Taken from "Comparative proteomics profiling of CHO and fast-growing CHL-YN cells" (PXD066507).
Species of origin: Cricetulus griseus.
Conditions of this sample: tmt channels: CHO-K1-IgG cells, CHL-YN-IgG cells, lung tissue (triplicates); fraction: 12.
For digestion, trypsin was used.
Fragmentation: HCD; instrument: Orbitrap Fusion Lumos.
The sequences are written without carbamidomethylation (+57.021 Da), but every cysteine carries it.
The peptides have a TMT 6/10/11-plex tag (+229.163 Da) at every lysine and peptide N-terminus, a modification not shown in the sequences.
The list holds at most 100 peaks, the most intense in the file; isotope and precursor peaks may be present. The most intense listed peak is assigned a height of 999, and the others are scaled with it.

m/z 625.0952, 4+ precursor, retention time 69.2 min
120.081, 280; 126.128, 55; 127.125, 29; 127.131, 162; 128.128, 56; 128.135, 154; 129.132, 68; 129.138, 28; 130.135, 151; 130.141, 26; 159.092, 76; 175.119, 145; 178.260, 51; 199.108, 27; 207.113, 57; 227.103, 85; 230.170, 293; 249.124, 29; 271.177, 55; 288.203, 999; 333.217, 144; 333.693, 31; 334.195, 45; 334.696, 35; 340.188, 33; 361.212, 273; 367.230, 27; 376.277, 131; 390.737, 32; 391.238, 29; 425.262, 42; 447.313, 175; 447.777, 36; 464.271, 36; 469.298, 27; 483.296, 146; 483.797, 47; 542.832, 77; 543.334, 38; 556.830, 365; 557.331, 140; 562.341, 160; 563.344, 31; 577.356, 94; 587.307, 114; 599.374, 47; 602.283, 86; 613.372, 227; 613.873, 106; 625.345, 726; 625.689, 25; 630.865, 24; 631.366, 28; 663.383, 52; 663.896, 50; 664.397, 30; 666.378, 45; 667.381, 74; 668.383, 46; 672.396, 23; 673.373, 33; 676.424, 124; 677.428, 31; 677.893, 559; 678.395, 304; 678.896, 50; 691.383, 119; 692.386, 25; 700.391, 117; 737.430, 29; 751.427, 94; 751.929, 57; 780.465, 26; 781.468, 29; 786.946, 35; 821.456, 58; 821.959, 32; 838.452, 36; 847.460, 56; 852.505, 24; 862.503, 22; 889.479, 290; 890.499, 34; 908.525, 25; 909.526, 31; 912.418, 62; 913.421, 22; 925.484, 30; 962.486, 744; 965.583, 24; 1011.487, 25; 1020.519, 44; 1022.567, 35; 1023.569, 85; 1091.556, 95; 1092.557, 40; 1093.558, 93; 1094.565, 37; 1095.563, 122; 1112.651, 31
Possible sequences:
1) SKGYAFIEFASFEDAK (0.99)
Molecular formula: C109[13C]12H180N21[15N]3O32; Theoretical neutral mass: 2496.3509 Da; Intensity explained: 42%; Bond coverage: 12 of 15; Precursor neutral mass: 2496.352 Da; Residues whose order the peaks leave open: S1-Y4
Fragment annotation:
imm(F)	120.081
reporter	126.128
reporter	127.125
reporter	127.131
reporter	128.128
reporter	128.135
reporter	129.132
reporter	129.138
reporter	130.135
reporter	130.141
intact tag	230.170
y1	376.277
y2	447.313
b4++	447.777
b5++	483.296
b5++ isotope	483.797
b6++	556.830
b6++ isotope	557.331
y3	562.341
y3 isotope	563.344
b7++	613.372
b7++ isotope	613.873
y4-H2O	673.373
b8++	677.893
b8++ isotope	678.395
b8++ 2nd isotope	678.896
y4	691.383
y4 isotope	692.386
b9++	751.427
b9++ isotope	751.929
b10++	786.946
b11-H2O++	821.456
b11-H2O++ isotope	821.959
y5	838.452
y6	925.484
b5	965.583
b6	1112.651
Looks chimeric with: MPELFDIR (2+), giving y1 175.119, y2 288.203, b3 587.307, y5 663.383, b4 700.391, b5 847.460, y7 889.479, b6 962.486